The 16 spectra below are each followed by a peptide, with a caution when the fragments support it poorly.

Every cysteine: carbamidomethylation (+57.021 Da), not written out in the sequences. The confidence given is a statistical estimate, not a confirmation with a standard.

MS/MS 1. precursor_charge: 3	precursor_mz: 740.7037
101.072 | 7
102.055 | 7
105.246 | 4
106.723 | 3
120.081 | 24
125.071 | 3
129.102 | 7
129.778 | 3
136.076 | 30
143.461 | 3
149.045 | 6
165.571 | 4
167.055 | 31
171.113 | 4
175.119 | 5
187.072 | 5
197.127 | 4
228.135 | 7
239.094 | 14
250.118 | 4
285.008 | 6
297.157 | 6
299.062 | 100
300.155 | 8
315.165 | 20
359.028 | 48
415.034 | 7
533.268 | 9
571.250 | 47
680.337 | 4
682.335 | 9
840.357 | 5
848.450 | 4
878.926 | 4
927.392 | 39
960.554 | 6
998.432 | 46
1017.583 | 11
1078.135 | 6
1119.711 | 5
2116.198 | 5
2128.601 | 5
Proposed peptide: INSLPVVDAEALASCFSEAAR
Match confidence: 90%
PTMs: only the fixed ones
Identified fragments: 102.055 (imm E) | 120.081 (imm F) | 175.119 (y(1)) | 228.135 (b(2)) | 297.157 (b(3)-H2O) | 315.165 (b(3)) | 533.268 (y(5)) | 680.337 (y(6)) | 840.357 (y(7)) | 927.392 (y(8)) | 998.432 (y(9))

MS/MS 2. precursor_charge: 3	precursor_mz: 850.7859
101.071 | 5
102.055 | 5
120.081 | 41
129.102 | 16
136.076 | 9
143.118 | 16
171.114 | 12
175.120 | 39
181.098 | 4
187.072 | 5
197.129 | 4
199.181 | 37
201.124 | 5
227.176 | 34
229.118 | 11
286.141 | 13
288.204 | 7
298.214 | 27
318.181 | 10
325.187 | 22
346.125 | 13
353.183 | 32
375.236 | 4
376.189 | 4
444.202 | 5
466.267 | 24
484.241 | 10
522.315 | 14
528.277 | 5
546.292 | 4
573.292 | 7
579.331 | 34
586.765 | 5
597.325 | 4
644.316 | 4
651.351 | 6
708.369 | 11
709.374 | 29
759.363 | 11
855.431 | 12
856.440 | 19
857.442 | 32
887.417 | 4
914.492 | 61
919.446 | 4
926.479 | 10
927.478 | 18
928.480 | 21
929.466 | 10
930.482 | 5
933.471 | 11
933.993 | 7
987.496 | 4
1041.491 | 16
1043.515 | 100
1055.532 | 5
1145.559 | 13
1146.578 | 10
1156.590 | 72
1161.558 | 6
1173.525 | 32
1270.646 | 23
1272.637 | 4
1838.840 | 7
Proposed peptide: LLTEDIPTLGDIITEFQEPHLR
Match confidence: 90%
PTMs: none
Identified fragments: 101.071 (imm Q) | 102.055 (imm E) | 120.081 (imm F) | 175.120 (y(1)) | 199.181 (a(2)) | 227.176 (b(2)) | 286.141 (int LGD) | 288.204 (y(2)) | 346.125 (int TED) | 484.241 (int PTLGD) | 522.315 (y(4)) | 528.277 (y(8)^2) | 597.325 (int PTLGDI) | 651.351 (y(5)) | 926.479 (y(7)) | 1055.532 (y(8)) | 1156.590 (y(9))

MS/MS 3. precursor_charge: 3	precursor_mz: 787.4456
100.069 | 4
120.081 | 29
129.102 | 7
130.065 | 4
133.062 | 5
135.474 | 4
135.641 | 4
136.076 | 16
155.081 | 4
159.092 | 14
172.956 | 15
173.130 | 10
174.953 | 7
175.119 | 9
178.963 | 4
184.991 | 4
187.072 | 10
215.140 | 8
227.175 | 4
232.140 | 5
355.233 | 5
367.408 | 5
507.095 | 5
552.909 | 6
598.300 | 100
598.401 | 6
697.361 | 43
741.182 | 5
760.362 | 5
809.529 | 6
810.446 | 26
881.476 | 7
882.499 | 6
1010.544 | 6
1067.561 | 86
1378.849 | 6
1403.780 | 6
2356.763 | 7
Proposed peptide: ILQQLIVSGDLIGEALVPYYR
Match confidence: 90%
PTMs: none
Identified fragments: 136.076 (imm Y) | 175.119 (y(1)) | 187.072 (int GE) | 227.175 (b(2)) | 355.233 (b(3)) | 598.300 (y(4)) | 697.361 (y(5)) | 810.446 (y(6)) | 881.476 (y(7)) | 1010.544 (y(8)) | 1067.561 (y(9))

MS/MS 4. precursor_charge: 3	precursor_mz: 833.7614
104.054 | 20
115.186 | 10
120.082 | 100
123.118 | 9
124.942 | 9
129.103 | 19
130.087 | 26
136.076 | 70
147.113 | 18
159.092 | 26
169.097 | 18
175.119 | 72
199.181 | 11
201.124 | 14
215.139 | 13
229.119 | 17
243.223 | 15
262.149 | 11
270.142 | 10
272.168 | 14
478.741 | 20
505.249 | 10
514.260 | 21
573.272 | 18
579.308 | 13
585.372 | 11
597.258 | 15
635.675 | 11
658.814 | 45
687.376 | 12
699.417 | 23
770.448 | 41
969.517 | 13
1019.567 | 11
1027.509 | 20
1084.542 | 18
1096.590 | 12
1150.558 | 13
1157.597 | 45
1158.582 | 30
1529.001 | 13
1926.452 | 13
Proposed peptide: ESAQAQEVLALAMPALEEATEAVK
Match confidence: 60%
Alternative assignments: something else (prob. 40%)
Identified fragments: 104.054 (imm M) | 129.103 (y(1)-H2O) | 130.087 (y(1)-NH3) | 147.113 (y(1)) | 579.308 (y(11)^2) | 597.258 (b(6)-H2O) | 1027.509 (b(10)) | 1157.597 (y(11))

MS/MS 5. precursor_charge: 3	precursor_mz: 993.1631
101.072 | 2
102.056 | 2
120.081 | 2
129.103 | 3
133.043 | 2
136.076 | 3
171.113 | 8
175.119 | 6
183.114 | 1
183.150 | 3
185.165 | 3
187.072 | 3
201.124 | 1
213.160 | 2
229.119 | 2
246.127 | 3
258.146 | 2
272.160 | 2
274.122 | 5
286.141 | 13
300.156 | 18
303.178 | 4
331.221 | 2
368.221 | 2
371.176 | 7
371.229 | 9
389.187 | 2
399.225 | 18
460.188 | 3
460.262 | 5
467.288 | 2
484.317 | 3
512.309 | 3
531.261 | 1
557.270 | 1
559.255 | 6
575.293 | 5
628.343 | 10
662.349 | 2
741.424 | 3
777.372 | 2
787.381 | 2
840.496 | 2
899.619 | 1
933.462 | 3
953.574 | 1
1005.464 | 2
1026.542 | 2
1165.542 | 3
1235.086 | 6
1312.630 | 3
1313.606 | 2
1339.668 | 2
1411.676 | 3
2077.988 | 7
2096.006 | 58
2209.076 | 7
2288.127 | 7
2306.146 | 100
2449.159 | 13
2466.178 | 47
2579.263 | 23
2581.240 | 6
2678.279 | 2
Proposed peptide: IGEVICPIPTNYTFGNGELVLDDERR
Match confidence: 90%
PTMs: only the fixed ones
Identified fragments: 102.056 (imm E) | 120.081 (imm F) | 133.043 (imm C(cam)) | 136.076 (imm Y) | 171.113 (b(2)) | 175.119 (y(1)) | 185.165 (int VI-CO) | 187.072 (int GE) | 201.124 (int EV-CO) | 213.160 (int VI) | 229.119 (int EV) | 246.127 (int IC-CO) | 272.160 (a(3)) | 274.122 (int IC) | 286.141 (int GEV) | 300.156 (b(3)) | 331.221 (y(2)) | 371.176 (int ICP) | 371.229 (a(4)) | 399.225 (b(4)) | 460.262 (y(3)) | 484.317 (a(5)) | 512.309 (b(5)) | 575.293 (y(4)) | 1339.668 (y(23)^2) | 2077.988 (y(18)-H2O) | 2096.006 (y(18)) | 2209.076 (y(19)) | 2306.146 (y(20)) | 2449.159 (y(21)-NH3) | 2466.178 (y(21)) | 2579.263 (y(22))

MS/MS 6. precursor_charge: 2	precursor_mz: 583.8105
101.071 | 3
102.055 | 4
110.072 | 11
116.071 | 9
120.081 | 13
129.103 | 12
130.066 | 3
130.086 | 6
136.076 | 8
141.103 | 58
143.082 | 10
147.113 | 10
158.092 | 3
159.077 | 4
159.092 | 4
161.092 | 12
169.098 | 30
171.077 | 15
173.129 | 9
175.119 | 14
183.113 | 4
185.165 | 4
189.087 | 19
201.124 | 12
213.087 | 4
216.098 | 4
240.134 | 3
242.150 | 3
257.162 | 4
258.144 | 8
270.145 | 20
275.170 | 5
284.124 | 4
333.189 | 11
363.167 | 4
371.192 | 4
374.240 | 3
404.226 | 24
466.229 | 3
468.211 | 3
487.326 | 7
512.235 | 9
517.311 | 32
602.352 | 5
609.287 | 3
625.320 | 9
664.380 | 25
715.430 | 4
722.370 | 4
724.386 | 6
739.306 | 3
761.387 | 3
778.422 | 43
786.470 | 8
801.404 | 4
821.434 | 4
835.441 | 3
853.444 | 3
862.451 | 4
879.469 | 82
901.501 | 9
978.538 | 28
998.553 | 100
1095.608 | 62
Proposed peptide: STVTNFLAGTR
Match confidence: 99%
PTMs: none
Identified fragments: 120.081 (imm F) | 158.092 (y(1)-NH3) | 159.077 (int GT) | 161.092 (a(2)) | 171.077 (b(2)-H2O) | 173.129 (int TV-CO) | 175.119 (y(1)) | 183.113 (int TV-H2O) | 189.087 (b(2)) | 201.124 (int TV) | 216.098 (int TN) | 242.150 (int LAG) | 270.145 (b(3)-H2O) | 333.189 (y(3)) | 363.167 (int TNF) | 371.192 (b(4)-H2O) | 404.226 (y(4)) | 517.311 (y(5)) | 664.380 (y(6)) | 778.422 (y(7)) | 862.451 (y(8)-NH3) | 879.469 (y(8)) | 978.538 (y(9))

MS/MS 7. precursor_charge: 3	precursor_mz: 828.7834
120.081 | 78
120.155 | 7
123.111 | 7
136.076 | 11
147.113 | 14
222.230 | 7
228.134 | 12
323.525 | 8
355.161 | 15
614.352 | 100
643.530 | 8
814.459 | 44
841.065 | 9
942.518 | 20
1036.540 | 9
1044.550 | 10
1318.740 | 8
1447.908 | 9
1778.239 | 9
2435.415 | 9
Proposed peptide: VQTGPLQTAASIDFLQSLPEQLK
Match confidence: 60%
Alternative assignments: something else (prob. 40%)
Identified fragments: 120.081 (imm F) | 147.113 (y(1)) | 228.134 (b(2)) | 355.161 (int PEQ) | 614.352 (y(5)) | 942.518 (y(8)) | 1036.540 (b(11)-H2O)

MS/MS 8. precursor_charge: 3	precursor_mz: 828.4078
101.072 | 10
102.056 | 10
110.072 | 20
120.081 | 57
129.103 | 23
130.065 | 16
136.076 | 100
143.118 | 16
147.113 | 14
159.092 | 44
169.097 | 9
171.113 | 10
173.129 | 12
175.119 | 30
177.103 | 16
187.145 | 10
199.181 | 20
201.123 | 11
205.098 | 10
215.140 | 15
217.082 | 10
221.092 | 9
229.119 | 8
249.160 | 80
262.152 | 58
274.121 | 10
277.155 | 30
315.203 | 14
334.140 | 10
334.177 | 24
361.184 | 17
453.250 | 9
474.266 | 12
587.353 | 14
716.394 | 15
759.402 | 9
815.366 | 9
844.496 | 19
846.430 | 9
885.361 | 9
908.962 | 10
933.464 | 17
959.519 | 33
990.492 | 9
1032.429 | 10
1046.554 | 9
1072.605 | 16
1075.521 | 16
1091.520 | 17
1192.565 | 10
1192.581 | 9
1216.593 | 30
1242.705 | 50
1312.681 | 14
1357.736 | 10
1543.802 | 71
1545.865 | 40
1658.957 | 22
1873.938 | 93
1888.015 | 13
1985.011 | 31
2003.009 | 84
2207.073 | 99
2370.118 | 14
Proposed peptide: IYGFEGCIGEDGLLDKELLGER
Match confidence: 99%
PTMs: only the fixed ones
Identified fragments: 102.056 (imm E) | 120.081 (imm F) | 136.076 (imm Y) | 143.118 (int IG-CO) | 171.113 (int IG) | 175.119 (y(1)) | 177.103 (int GF-CO) | 201.123 (int LD-CO) | 205.098 (int GF) | 221.092 (int YG) | 229.119 (int LD) | 249.160 (a(2)) | 274.121 (int CI) | 277.155 (b(2)) | 334.140 (int GFE) | 334.177 (b(3)) | 361.184 (y(3)) | 474.266 (y(4)) | 587.353 (y(5)) | 716.394 (y(6)) | 844.496 (y(7)) | 908.962 (y(16)^2) | 959.519 (y(8)) | 1072.605 (y(9)) | 1075.521 (y(19)^2) | 1242.705 (y(11)) | 1357.736 (y(12)) | 1543.802 (y(14)) | 1873.938 (y(17)) | 2207.073 (y(20)) | 2370.118 (y(21))

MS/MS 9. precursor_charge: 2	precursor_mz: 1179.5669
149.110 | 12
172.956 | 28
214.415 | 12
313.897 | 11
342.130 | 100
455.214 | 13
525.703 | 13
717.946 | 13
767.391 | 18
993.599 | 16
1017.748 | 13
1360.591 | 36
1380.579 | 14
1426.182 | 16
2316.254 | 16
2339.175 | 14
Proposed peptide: NPVEEVVYDGEEPDELLLALD
Match confidence: 60%
Alternative assignments: something else (prob. 40%)
Identified fragments: 767.391 (b(7)) | 1360.591 (b(12))

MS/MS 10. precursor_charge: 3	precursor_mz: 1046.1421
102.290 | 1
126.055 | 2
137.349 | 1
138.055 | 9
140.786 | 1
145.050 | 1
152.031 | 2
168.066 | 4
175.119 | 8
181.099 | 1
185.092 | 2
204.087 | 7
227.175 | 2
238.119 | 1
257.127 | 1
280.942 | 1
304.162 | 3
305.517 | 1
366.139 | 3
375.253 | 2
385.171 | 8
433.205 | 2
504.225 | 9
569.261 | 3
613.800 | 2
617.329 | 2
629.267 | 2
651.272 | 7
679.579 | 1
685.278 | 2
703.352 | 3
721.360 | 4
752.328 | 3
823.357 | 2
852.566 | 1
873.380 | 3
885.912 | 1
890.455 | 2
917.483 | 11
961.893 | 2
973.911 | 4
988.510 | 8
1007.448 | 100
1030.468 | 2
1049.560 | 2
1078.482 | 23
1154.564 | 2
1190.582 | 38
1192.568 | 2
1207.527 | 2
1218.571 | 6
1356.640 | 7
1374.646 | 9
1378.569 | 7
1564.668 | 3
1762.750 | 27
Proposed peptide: LAGTHGPSPVASDPSPTGEGNEAPSATSMEER
Match confidence: 99%
PTMs: none
Identified fragments: 175.119 (y(1)) | 185.092 (int PS) | 304.162 (y(2)) | 385.171 (int PTGE) | 433.205 (y(3)) | 504.225 (y(9)^2) | 651.272 (y(5)) | 703.352 (b(8)-H2O) | 721.360 (b(8)) | 752.328 (y(6)) | 823.357 (y(7)) | 873.380 (y(17)-NH3^2) | 917.483 (b(10)) | 973.911 (y(19)^2) | 988.510 (b(11)) | 1007.448 (y(9)) | 1078.482 (y(10)) | 1190.582 (b(13)) | 1207.527 (y(11)) | 1356.640 (b(15)-H2O) | 1374.646 (b(15)) | 1378.569 (y(13)) | 1564.668 (y(15)) | 1762.750 (y(17))

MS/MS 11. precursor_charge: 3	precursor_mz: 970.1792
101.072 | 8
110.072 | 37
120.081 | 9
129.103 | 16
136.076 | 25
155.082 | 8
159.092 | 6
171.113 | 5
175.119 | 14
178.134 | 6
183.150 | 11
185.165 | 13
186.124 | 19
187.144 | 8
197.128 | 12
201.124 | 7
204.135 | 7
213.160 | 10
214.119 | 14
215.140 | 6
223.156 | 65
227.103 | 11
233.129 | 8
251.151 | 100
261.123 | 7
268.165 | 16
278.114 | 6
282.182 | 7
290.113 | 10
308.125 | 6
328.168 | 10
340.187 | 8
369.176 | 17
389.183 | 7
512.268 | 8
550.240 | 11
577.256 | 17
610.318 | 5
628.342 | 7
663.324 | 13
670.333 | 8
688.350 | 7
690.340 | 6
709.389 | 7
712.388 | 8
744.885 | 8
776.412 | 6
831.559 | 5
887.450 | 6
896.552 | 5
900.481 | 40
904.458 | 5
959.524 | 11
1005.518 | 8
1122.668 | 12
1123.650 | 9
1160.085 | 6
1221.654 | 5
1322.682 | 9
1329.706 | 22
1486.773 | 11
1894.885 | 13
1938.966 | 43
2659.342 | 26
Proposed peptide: HLPELAQAVVDQDAVTHLAPLIGSNDGK
Match confidence: 90%
PTMs: none
Identified fragments: 101.072 (imm Q) | 110.072 (imm H) | 129.103 (y(1)-H2O) | 186.124 (y(2)-H2O) | 204.135 (y(2)) | 223.156 (a(2)) | 251.151 (b(2)) | 282.182 (int LAP) | 340.187 (int LPE) | 577.256 (y(6)) | 610.318 (int PELAQA) | 690.340 (y(7)) | 900.481 (y(9)) | 904.458 (b(17)-NH3^2) | 959.524 (b(9)) | 1160.085 (y(23)^2) | 1221.654 (y(12)) | 1322.682 (y(13)) | 1329.706 (y(26)^2)

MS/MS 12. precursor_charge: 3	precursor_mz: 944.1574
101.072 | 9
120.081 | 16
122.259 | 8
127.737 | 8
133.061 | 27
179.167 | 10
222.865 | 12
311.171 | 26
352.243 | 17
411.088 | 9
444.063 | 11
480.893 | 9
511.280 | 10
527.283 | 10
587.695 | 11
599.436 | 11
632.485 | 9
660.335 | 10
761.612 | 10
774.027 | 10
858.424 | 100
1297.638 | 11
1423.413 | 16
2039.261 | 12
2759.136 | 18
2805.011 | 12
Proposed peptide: SLPNVLYSVGDLFQPASALPAEDVAEK
Match confidence: 60%
Alternative assignments: something else (prob. 40%)
Identified fragments: 101.072 (imm Q) | 120.081 (imm F) | 311.171 (int PNV) | 511.280 (b(5)) | 858.424 (y(8)) | 1297.638 (y(13))

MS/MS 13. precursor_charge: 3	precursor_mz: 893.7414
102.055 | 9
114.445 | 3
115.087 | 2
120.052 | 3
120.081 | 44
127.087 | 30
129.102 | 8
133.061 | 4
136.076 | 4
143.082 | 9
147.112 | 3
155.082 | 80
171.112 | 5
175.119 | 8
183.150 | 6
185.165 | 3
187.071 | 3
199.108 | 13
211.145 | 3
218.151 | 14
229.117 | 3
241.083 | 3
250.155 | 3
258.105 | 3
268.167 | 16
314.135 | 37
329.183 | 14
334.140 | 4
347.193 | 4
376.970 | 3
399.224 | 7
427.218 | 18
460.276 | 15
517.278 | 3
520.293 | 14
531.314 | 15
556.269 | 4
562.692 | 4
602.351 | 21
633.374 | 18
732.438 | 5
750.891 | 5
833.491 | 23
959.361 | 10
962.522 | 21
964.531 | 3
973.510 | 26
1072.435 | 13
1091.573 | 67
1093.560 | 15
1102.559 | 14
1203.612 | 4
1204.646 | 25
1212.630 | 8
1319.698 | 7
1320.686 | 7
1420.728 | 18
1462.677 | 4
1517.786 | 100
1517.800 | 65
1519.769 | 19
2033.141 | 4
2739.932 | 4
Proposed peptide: AAAGDDDDIDLFGEATEEELAALEAK
Match confidence: 90%
PTMs: none
Identified fragments: 102.055 (imm E) | 115.087 (a(2)) | 120.081 (imm F) | 129.102 (y(1)-H2O) | 143.082 (b(2)) | 147.112 (y(1)) | 218.151 (y(2)) | 329.183 (y(3)-H2O) | 334.140 (int FGE) | 347.193 (y(3)) | 460.276 (y(4)) | 531.314 (y(5)) | 602.351 (y(6)) | 959.361 (b(10)) | 973.510 (y(9)) | 1072.435 (b(11)) | 1102.559 (y(10)) | 1203.612 (y(11))

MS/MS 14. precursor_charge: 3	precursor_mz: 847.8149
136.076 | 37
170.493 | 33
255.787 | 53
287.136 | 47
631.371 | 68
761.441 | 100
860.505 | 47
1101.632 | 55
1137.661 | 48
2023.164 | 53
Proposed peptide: TANVPIVGQNGQLLYLVTLSDVVK
Match confidence: 60%
Alternative assignments: something else (prob. 40%)
Identified fragments: 136.076 (imm Y) | 287.136 (b(3)) | 761.441 (y(7)) | 860.505 (y(8))

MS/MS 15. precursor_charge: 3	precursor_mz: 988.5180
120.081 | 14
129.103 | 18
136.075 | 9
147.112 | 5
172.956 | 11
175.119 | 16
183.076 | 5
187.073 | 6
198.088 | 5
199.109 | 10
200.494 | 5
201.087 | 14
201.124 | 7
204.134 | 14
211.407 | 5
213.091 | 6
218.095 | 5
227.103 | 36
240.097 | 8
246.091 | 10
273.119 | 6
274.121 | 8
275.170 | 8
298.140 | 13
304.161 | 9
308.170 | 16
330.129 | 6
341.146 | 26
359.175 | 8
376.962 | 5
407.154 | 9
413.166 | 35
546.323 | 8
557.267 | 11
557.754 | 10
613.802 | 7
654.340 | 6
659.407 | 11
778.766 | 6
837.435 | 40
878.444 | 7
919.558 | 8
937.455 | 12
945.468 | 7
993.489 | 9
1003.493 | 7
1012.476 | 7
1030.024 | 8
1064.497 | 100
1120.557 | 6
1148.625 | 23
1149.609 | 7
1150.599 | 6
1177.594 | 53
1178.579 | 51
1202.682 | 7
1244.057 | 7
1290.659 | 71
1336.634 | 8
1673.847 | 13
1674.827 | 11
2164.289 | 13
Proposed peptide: GIHLINDDGELLPEADINDFLISALAGK
Match confidence: 90%
PTMs: none
Identified fragments: 120.081 (imm F) | 129.103 (y(1)-H2O) | 147.112 (y(1)) | 183.076 (int EA-H2O) | 187.073 (int GE) | 199.109 (int PE-CO) | 201.087 (int EA) | 201.124 (int IS) | 204.134 (y(2)) | 227.103 (int PE) | 275.170 (y(3)) | 298.140 (int PEA) | 308.170 (b(3)) | 413.166 (int PEAD) | 546.323 (y(6)) | 659.407 (y(7)) | 837.435 (y(16)^2) | 878.444 (b(8)) | 919.558 (y(9)) | 1064.497 (b(10)) | 1148.625 (y(11)) | 1177.594 (b(11)) | 1290.659 (b(12)) | 1673.847 (y(16))

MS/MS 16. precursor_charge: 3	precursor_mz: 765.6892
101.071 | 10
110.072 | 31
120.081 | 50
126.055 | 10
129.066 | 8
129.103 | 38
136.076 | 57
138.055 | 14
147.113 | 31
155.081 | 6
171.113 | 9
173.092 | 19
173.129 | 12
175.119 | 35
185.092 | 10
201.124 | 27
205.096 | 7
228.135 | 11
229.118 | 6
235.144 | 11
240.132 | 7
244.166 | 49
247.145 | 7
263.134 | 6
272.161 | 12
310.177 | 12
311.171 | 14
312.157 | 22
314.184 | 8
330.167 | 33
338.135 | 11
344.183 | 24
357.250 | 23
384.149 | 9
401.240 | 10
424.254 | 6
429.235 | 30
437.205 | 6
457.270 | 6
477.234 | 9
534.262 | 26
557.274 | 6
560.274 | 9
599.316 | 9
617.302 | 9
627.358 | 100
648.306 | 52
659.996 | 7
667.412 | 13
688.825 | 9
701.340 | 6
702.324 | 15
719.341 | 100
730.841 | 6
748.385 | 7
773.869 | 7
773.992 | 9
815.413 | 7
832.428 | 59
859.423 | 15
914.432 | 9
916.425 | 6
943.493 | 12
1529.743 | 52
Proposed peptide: TAVMATVGSGGSDDDVLANGSQSR
Match confidence: 90%
PTMs: none
Identified fragments: 101.071 (imm Q) | 155.081 (b(2)-H2O) | 173.092 (b(2)) | 175.119 (y(1)) | 244.166 (a(3)) | 272.161 (b(3)) | 534.262 (y(5)) | 557.274 (b(6)-H2O) | 648.306 (y(6)) | 701.340 (y(7)-H2O) | 702.324 (y(7)-NH3) | 719.341 (y(7)) | 832.428 (y(8)) | 914.432 (b(11)-H2O)

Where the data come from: Sample organism: Trypanosoma brucei. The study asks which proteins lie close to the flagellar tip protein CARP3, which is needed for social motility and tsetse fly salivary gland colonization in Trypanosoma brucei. BioID streptavidin enrichment; short SDS-PAGE single band, reduction, alkylation, in-gel trypsin digest; nanoLC C18 108 min gradient on Q Exactive, positive mode, top-12 data-dependent HCD. For digestion, trypsin was used. Analysis was carried out on Q Exactive. The software merged each recognised isotope cluster into one peak at charge 1.